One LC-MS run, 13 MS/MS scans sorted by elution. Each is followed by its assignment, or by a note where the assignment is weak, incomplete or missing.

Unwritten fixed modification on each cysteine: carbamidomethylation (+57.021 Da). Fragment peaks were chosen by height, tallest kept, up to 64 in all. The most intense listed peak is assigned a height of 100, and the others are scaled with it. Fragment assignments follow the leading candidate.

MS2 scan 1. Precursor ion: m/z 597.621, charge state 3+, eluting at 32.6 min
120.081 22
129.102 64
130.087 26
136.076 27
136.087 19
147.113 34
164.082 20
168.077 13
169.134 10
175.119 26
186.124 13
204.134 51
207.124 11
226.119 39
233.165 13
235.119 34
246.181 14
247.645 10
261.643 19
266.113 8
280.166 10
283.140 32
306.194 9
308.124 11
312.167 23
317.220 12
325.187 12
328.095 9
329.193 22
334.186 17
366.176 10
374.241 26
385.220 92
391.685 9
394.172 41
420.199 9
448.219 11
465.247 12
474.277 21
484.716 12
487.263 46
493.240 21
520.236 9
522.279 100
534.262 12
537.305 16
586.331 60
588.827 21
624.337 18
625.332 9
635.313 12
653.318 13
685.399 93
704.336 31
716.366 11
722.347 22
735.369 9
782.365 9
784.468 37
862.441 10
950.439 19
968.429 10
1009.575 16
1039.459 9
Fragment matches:
y1	147.113
y2	204.134
y3	317.220
y4	374.241
y5	537.305
y6	624.337
b3	385.220
b4	522.279
b4^2	261.643
b5	653.318
b6	782.365
b6^2	391.685
b7^2	420.199
b8	968.429
b8^2	484.716
b9	1039.459
b9^2	520.236
y1-H2O	129.102
y1-NH3	130.087
y2-H2O	186.124
y7-NH3	735.369
b5-H2O	635.313
internal-SYG	308.124
internal-IDH	366.176
immonium Y	136.076
Candidate sequences:
  RIDHMEGEAQSYGLGK (confidence 99%)
Bond coverage: 13 of 15 | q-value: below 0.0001
Probably mixed in: QGPQVVVGTPGR (2+), giving y1 175.119, b3 283.140, y3 329.193, y5 487.263, y6 586.331, y7 685.399, y8 784.468, y10 1009.575

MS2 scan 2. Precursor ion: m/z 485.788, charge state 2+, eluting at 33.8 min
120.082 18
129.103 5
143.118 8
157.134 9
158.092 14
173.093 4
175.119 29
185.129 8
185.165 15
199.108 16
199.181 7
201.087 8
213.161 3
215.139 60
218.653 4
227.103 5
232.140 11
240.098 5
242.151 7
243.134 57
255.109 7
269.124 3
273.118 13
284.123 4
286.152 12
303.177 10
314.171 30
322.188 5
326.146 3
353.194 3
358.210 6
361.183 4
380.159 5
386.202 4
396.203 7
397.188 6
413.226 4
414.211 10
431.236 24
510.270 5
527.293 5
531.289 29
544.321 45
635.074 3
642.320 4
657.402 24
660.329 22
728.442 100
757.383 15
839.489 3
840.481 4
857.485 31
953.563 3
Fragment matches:
y1	175.119
y2	303.177
y3	431.236
y4	544.321
y5	657.402
y6	728.442
y7	857.485
b2	243.134
b3	314.171
y1-NH3	158.092
y2-NH3	286.152
y3-H2O	413.226
y3-NH3	414.211
y4-NH3	527.293
a2	215.139
internal-AL-CO	157.134
internal-EA-CO	173.093
internal-AL	185.129
internal-EA	201.087
internal-IQ	242.151
Candidate sequences:
  IEALIQQR (confidence 99%)
Bond coverage: 7 of 7 | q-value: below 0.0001
Probably mixed in: LVPEGIEGR (2+), giving b2 213.161, y2 232.140, y3 361.183, y5 531.289, y6 660.329, y7 757.383

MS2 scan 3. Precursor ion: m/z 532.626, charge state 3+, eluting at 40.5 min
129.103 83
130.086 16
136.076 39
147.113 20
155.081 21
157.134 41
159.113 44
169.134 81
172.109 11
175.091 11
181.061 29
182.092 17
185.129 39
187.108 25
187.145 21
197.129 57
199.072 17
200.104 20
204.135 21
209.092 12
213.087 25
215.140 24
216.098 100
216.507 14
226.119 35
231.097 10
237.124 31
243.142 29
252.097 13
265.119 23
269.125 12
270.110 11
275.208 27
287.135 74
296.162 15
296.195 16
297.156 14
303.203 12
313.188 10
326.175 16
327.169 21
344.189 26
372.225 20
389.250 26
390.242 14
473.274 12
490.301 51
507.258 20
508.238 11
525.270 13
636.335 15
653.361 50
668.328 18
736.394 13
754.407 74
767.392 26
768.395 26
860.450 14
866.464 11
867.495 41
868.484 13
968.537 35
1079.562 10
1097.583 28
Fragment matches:
y1	147.113
y2	275.208
y3	389.250
y4	490.301
y5	653.361
y6	754.407
y7	867.495
y8	968.537
y9	1097.583
b2	187.108
y1-H2O	129.103
y1-NH3	130.086
y3-NH3	372.225
y4-NH3	473.274
y5-NH3	636.335
y6-H2O	736.394
y9-H2O	1079.562
b3-H2O	297.156
a2	159.113
internal-SQA-H2O	269.125
internal-SQA	287.135
internal-QAL	313.188
internal-YTNK	507.258
immonium Y	136.076
Candidate sequences:
  VSQALETLTYTNKK (confidence 99%)
Bond coverage: 10 of 13 | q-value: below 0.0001

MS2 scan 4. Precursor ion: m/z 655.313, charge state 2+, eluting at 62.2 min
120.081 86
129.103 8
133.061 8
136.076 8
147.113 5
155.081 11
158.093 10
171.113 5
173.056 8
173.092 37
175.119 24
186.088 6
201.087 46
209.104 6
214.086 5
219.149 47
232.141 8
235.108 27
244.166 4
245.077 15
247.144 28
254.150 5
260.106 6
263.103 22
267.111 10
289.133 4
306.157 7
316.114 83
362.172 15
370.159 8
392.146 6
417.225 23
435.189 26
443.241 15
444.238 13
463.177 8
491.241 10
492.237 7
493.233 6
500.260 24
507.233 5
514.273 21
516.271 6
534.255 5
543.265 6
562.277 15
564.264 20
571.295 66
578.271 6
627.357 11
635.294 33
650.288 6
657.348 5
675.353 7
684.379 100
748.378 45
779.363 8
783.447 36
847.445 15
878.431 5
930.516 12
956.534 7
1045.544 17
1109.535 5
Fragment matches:
y1	175.119
y2	232.141
y4	417.225
y6	635.294
y7	748.378
y8	847.445
y10	1109.535
b2	201.087
b3	316.114
y1-NH3	158.093
y5-CH4SO	500.260
y6-CH4SO	571.295
y7-CH4SO	684.379
y8-CH4SO	783.447
y9-CH4SO	930.516
y10-CH4SO	1045.544
a2	173.092
internal-DFV	362.172
internal-EDF	392.146
immonium F	120.081
Candidate sequences:
  AEDFVLAM(ox)GQGR (confidence 99%)
Bond coverage: 8 of 11 | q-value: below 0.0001

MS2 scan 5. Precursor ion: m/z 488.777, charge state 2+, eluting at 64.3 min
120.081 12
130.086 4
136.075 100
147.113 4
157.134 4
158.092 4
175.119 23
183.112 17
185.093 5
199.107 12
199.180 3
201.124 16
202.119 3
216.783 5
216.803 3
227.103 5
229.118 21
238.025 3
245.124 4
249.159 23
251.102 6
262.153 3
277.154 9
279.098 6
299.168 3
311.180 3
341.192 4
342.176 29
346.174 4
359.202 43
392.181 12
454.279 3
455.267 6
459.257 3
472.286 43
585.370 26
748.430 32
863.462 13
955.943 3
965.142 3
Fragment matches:
y1	175.119
y2	262.153
y3	359.202
y4	472.286
y5	585.370
y6	748.430
y7	863.462
b2	229.118
b3	392.181
y1-NH3	158.092
y2-NH3	245.124
y3-H2O	341.192
y3-NH3	342.176
y4-H2O	454.279
a2	201.124
internal-PS	185.093
internal-YI-CO	249.159
internal-DY-CO	251.102
internal-YI	277.154
internal-DY	279.098
immonium Y	136.075
Candidate sequences:
  LDYIIPSR (confidence 99%)
Bond coverage: 7 of 7 | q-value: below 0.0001

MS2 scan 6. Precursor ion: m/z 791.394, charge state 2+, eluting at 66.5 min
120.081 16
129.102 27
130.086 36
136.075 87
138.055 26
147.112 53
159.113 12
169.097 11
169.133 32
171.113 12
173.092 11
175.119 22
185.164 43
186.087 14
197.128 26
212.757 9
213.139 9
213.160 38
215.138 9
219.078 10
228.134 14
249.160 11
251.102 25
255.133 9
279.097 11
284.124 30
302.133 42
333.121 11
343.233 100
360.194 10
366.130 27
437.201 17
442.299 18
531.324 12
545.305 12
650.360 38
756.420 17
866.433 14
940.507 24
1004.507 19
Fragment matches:
y1	147.112
y3	343.233
y4	442.299
y7	756.420
y9	1004.507
b3	302.133
y1-H2O	129.102
y1-NH3	130.086
y9-CH4SO	940.507
b2-H2O	169.097
b3-H2O	284.124
a2	159.113
internal-VP-CO	169.133
internal-GQ	186.087
internal-VP	197.128
internal-LT	215.138
internal-DY-CO	251.102
internal-DY	279.097
internal-M(ox)GQ	333.121
internal-SDY	366.130
immonium Y	136.075
Candidate sequences:
  VSDYLTM(ox)GQEVPVK (confidence 90%)
Bond coverage: 6 of 13 | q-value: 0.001

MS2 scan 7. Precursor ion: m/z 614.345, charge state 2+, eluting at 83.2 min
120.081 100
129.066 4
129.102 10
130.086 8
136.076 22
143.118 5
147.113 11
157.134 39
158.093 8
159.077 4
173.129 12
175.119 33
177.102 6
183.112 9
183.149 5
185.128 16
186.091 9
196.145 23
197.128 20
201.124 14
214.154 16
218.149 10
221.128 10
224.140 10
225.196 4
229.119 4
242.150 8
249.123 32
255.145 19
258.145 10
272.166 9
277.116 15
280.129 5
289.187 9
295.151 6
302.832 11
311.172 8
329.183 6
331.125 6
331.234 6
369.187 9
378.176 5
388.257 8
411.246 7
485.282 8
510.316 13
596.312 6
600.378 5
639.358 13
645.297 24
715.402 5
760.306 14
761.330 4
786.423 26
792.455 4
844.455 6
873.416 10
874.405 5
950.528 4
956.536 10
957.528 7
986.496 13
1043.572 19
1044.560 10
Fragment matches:
y1	175.119
y3	411.246
y4	510.316
y5	639.358
y6	786.423
y8	956.536
y9	1043.572
b2	185.128
b4	329.183
y1-NH3	158.093
y2-NH3	295.151
b4-H2O	311.172
a2	157.134
internal-LSG	258.145
immonium F	120.081
Candidate sequences:
  ALSGLFEVVHR (confidence 99%)
Bond coverage: 8 of 10 | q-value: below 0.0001

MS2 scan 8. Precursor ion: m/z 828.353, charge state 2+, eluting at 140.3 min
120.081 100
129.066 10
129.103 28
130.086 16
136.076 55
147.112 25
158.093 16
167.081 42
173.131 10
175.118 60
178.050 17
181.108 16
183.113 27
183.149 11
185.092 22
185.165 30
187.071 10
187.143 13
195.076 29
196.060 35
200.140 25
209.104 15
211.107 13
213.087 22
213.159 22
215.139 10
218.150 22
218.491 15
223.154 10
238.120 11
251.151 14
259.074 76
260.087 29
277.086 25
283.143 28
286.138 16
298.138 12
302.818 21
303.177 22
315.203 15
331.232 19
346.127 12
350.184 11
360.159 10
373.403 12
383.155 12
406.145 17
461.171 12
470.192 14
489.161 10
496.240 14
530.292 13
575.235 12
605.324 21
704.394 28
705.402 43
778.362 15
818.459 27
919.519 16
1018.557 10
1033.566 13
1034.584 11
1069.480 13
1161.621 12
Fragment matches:
y1	147.112
y2	218.150
y3	331.232
y9	1069.480
b2	277.086
y1-H2O	129.103
y1-NH3	130.086
y2-H2O	200.140
b2-CH4SO	213.087
b2-H2O	259.074
b3-H2O	406.145
internal-DML	360.159
immonium F	120.081
immonium Y	136.076
Candidate sequences:
  EM(ox)FYTEDFDMLAK (confidence 90%)
Bond coverage: 5 of 12 | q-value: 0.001

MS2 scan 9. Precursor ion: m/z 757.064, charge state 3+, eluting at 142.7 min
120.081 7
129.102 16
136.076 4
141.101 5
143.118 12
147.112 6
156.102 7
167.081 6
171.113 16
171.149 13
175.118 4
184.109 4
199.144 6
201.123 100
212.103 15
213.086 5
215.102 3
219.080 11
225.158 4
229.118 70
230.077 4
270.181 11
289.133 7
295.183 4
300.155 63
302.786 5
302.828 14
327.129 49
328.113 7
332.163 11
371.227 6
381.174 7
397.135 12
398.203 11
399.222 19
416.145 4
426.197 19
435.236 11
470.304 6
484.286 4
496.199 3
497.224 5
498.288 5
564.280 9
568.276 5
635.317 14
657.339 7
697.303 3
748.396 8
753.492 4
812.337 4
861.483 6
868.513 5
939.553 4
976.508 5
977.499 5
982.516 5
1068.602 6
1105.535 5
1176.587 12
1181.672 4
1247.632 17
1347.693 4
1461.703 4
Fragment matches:
y1	147.112
y3	435.236
y4	564.280
y5	635.317
y6	748.396
y7	861.483
y8	976.508
y9	1105.535
y10	1176.587
y11	1247.632
y13	1461.703
b2	229.118
b3	300.155
b4	399.222
b5	498.288
y1-H2O	129.102
a2	201.123
a4	371.227
internal-AV-CO	143.118
internal-AV	171.113
internal-VV-CO	171.149
internal-PN-CO	184.109
internal-VV	199.144
internal-PN	212.103
internal-DV	215.102
internal-ND	230.077
internal-AVV	270.181
internal-CK	289.133
internal-PND	327.129
internal-VPND	426.197
Candidate sequences:
  DIAVVVPNDVAAEDILAECKK (confidence 99%)
Bond coverage: 15 of 20 | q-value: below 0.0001

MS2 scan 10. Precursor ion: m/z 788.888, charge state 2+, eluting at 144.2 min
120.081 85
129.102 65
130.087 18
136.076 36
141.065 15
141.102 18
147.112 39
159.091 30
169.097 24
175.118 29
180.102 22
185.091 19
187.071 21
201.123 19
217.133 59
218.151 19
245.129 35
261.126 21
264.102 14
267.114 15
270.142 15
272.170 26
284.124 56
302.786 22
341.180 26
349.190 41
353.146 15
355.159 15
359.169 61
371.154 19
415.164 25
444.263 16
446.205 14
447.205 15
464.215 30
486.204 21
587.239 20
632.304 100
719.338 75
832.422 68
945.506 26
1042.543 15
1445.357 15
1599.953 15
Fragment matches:
y1	147.112
y2	218.151
y3	349.190
y4	464.215
y6	632.304
y7	719.338
y8	832.422
y9	945.506
b2	187.071
b4	371.154
y1-H2O	129.102
y1-NH3	130.087
y2-NH3	201.123
y4-H2O	446.205
b4-H2O	353.146
internal-PA-CO	141.102
internal-PA	169.097
internal-SP	185.091
internal-PF-CO	217.133
internal-PF	245.129
internal-PAD	284.124
internal-PFN	359.169
internal-PADM	415.164
internal-PADMA	486.204
immonium F	120.081
Candidate sequences:
  ADSPFNLLSPADMAK (confidence 95%)
Bond coverage: 10 of 14 | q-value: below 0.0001

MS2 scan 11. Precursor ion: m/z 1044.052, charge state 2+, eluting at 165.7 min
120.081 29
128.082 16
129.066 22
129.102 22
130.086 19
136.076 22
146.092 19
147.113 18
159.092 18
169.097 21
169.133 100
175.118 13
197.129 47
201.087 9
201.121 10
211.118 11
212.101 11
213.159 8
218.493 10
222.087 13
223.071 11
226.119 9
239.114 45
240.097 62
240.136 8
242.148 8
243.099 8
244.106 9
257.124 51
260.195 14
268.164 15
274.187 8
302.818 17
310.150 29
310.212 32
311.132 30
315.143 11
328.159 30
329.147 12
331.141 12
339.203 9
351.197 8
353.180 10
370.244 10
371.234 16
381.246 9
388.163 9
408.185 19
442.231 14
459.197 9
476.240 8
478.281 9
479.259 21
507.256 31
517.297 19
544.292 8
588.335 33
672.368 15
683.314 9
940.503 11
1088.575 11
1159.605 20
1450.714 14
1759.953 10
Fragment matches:
y1	147.113
y2	260.195
y4	517.297
y5	588.335
y9	1088.575
y10	1159.605
y12	1450.714
y15	1759.953
b2	257.124
b3	328.159
y1-H2O	129.102
y1-NH3	130.086
y3-H2O	370.244
y3-NH3	371.234
y8-NH3	940.503
b2-H2O	239.114
b2-NH3	240.097
b3-H2O	310.150
b3-NH3	311.132
b4-NH3	408.185
b5-NH3	507.256
internal-AP	169.097
internal-PV-CO	169.133
internal-PV	197.129
internal-AE	201.087
internal-VL	213.159
internal-QI	242.148
internal-APV	268.164
internal-PVL	310.212
internal-AEQ	329.147
internal-QAM	331.141
internal-APVL	381.246
internal-MQQ	388.163
internal-QIAE	442.231
internal-PVLYQA	672.368
immonium Y	136.076
Candidate sequences:
  QQAPVLYQAMQQIAEQLK (confidence 99%)
Bond coverage: 9 of 17 | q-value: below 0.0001

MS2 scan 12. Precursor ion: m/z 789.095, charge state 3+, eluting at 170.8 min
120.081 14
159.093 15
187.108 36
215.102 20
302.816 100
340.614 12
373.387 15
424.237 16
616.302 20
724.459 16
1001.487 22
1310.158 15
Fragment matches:
y5	616.302
y9	1001.487
b2	215.102
a2	187.108
Candidate sequences:
  DVIENAALQALIIGNLTPEQSR (confidence 60%)

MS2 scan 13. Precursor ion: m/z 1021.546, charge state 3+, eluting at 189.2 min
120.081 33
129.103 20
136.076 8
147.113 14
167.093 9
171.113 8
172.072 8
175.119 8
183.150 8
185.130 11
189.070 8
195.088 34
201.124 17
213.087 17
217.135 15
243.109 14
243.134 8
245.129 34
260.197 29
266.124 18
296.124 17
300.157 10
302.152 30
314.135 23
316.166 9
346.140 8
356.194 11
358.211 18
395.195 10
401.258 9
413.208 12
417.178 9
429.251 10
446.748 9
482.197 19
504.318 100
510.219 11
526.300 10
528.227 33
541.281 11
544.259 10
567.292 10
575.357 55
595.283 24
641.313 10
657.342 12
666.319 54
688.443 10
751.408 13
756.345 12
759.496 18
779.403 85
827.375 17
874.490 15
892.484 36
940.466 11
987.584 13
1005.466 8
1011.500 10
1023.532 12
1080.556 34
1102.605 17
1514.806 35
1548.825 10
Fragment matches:
y1	147.113
y2	260.197
y4	504.318
y5	575.357
y6	688.443
y8	874.490
y9	987.584
y10	1102.605
y14	1514.806
b2	195.088
b3	266.124
b5	482.197
b6	595.283
b7	666.319
b8	779.403
b9	892.484
b9^2	446.748
b10	1023.532
b11	1080.556
b16	1548.825
y1-H2O	129.103
a2	167.093
a6	567.292
a8	751.408
internal-GL	171.113
internal-GN	172.072
internal-IA	185.130
internal-MG	189.070
internal-TV	201.124
internal-PD	213.087
internal-IM-CO	217.135
internal-AGN	243.109
internal-IM	245.129
internal-PDT-H2O	296.124
internal-DIA	300.157
internal-IMG	302.152
internal-PDT	314.135
internal-APF	316.166
internal-LAGN	356.194
internal-PFI	358.211
internal-AIIM	429.251
internal-PDTVD	528.227
internal-PDTVDI	641.313
immonium F	120.081
Candidate sequences:
  GHATDIAIIMGLAGNLPDTVDIDAIAPFIK (confidence 99%)
Bond coverage: 18 of 29 | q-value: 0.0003

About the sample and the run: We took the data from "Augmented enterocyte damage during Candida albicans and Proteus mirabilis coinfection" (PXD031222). Species in the dataset: Candida albicans and Proteus mirabilis HI4320. Sample conditions: strain: HI4320; medium: KBM cell culture medium; treatment: none (unconditioned medium); time: 5 h. Digestion: trypsin. Recorded on Q Exactive HF.